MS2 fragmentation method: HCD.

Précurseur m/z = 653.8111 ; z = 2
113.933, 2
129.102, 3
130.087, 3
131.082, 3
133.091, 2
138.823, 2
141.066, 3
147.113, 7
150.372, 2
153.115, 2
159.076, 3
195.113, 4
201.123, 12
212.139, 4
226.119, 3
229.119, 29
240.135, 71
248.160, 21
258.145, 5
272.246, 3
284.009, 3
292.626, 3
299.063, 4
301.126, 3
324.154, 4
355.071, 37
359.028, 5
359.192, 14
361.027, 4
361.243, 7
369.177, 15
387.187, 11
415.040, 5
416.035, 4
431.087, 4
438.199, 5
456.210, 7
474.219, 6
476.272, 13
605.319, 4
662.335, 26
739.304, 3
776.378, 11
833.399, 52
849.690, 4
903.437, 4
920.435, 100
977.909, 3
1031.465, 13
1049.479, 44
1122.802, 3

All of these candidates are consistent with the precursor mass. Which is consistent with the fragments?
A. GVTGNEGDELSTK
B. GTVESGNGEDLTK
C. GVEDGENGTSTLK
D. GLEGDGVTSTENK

The answer is B, GTVESGNGEDLTK. Matched ions (b and y): 4 for A, 14 for B, 2 for C and 1 for D.

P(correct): 99%
Ions assigned: 920.435 y9+, 240.135 b3-H2O+, 833.399 y8+, 1049.479 y10+, 229.119 int(VE), 662.335 y6+, 248.160 y2+, 369.177 b4-H2O+, 359.192 a4+, 1031.465 y10-H2O+, 476.272 y4+, 201.123 int(TV), 776.378 y7+, 387.187 b4+, 147.113 y1+, 456.210 b5-H2O+, 361.243 y3+, 474.219 b5+, 258.145 b3+, 605.319 y5+, 130.087 y1-NH3+, 129.102 y1-H2O+, 141.066 b2-H2O+, 131.082 a2+, 159.076 b2+